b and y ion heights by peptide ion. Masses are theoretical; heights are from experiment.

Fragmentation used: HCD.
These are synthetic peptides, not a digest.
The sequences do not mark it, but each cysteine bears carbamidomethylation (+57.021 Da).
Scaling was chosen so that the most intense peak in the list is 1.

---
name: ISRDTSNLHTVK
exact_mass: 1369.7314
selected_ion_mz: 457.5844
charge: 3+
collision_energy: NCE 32
mz: [147.113, 201.123, 236.629, 242.648, 246.181, 287.153, 299.190, 347.229, 357.224, 387.691, 399.727, 444.233, 450.251, 472.251, 484.288, 512.762, 563.286, 573.299, 585.815, 597.372, 612.820, 629.331, 660.331, 711.415, 774.374, 798.447, 887.458, 899.495, 1014.521]
y: [0.52, 0.08, 0.03, 0.25, 0.14, 0.02, 0.11, 0.43, 0.05, 0.07, 0.03, 0.04, 0.04, 0.19, 0.53, 0.31, 0.39, 0.18, 0.05, 0.18, 0.16, 0.99, 0.26, 0.16, 1.00, 0.06, 0.48, 0.01, 0.02]
ann: ["y1", "b2", "b4++", "y4++", "y2", "b5++", "y5++", "y3", "b3", "b7++", "y7++", "b8++", "y8++", "b4", "y4", "b9++", "b10++", "b5", "y10++", "y5", "b11++", "y11++", "b6", "y6", "b7", "y7", "b8", "y8", "y9"]

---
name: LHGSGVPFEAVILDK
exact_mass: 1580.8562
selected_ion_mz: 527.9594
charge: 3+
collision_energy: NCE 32
mz: [147.113, 251.150, 262.140, 276.150, 294.192, 308.172, 324.677, 375.224, 398.211, 452.225, 462.732, 488.308, 498.251, 516.292, 551.294, 587.376, 648.346, 658.413, 787.456, 795.415, 924.457, 934.524, 995.495, 1031.577, 1094.563]
y: [0.10, 0.08, 0.13, 0.01, 0.01, 0.01, 0.14, 0.18, 0.02, 0.09, 0.03, 0.20, 0.03, 0.26, 1.00, 0.12, 0.02, 0.26, 0.28, 0.09, 0.03, 0.16, 0.02, 0.04, 0.01]
ann: ["y1", "b2", "y2", "b6++", "y5++", "b3", "b7++", "y3", "b8++", "b5", "b9++", "y4", "b10++", "y9++", "b6", "y5", "b7", "y6", "y7", "b8", "b9", "y8", "b10", "y9", "b11"]

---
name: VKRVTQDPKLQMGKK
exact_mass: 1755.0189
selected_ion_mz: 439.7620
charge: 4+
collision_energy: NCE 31
mz: [147.113, 228.171, 275.208, 292.698, 310.525, 332.229, 352.710, 356.727, 384.272, 389.240, 414.240, 416.757, 431.926, 462.767, 463.270, 465.284, 483.340, 510.292, 522.797, 526.814, 537.312, 552.991, 583.356, 586.826, 591.328, 647.385, 704.412, 712.446, 712.906, 741.417, 827.473, 832.507, 929.560]
y: [0.18, 0.04, 0.03, 0.02, 0.05, 0.06, 0.03, 0.03, 0.03, 0.01, 0.60, 0.07, 0.01, 0.04, 0.11, 1.00, 0.02, 0.06, 0.03, 0.04, 0.01, 0.21, 0.02, 0.02, 0.07, 0.03, 0.20, 0.01, 0.02, 0.02, 0.18, 0.06, 0.02]
ann: ["y1", "b2", "y2", "b5++", "y8+++", "y3", "y6++", "b6++", "b3", "b10+++", "b7++", "y7++", "b11+++", "b8++", "y4", "y8++", "b4", "y13+++", "y9++", "b9++", "b14+++", "y14+++", "b10++", "y10++", "y5", "b11++", "y6", "b6", "b12++", "b13++", "b7", "y7", "y8"]

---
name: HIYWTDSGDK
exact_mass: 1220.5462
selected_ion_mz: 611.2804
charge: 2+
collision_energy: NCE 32
mz: [147.113, 251.150, 262.140, 319.161, 406.193, 414.214, 521.220, 600.293, 622.268, 701.341, 808.347, 816.367, 960.421, 971.411, 1075.448, 1084.495]
y: [0.13, 0.73, 0.08, 0.09, 0.44, 0.10, 0.17, 0.03, 0.29, 0.02, 0.26, 0.05, 0.01, 1.00, 0.04, 0.24]
ann: ["y1", "b2", "y2", "y3", "y4", "b3", "y5", "b4", "y6", "b5", "y7", "b6", "b8", "y8", "b9", "y9"]